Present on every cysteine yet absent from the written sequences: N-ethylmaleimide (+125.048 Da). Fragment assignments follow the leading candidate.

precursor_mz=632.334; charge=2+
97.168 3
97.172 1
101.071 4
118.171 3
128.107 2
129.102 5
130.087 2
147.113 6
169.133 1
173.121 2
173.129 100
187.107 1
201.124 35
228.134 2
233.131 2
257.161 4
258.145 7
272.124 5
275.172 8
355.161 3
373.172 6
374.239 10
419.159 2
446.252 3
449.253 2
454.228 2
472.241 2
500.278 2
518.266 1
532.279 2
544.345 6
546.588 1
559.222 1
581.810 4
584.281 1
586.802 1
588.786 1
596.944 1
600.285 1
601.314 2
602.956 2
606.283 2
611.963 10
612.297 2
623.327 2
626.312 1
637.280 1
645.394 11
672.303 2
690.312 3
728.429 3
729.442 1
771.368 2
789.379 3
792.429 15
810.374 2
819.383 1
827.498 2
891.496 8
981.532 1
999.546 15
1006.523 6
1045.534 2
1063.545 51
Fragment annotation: y1 +K (147.113), y2 +Q (275.172), y3 +V (374.239), y5 +GI (544.345), y6 +T (645.394), y7 +M(ox) (792.429), y8 +V (891.496), y8²⁺ (446.252), y9 +D (1006.523), y10 +G (1063.545), y10²⁺ (532.279), y11²⁺ +V (581.810), b2 +TV (201.124), b3 +G (258.145), b4 +D (373.172), b5 +V (472.241), y1-H2O (129.102), y1-NH3 (130.087), y2-H2O (257.161), y7-CH4SO (728.429), y8-CH4SO (827.498), y10-CH4SO (999.546), y10-H2O (1045.534), y10-CH4SO²⁺ (500.278), b4-H2O (355.161), b5-H2O (454.228), a2 (173.129), parent-H2O²⁺ (623.327), internal-VQ (228.134), internal-VGD (272.124), internal-GDVM(ox) (419.159), Q immonium (101.071)
Rank 1: TVGDVM(ox)TGIVQK
Posterior probability: 99%
Matched intensity: 85%; Cleavages seen: 10 of 11; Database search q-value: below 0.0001

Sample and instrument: Organism of origin: Drosophila melanogaster. Conditions of this sample: strain: S2R+; material: cells; genotype: control knockdown (lacZ dsRNA). Proteolysis was carried out with trypsin. The instrument in this experiment was Q Exactive Plus; ions were fragmented by HCD.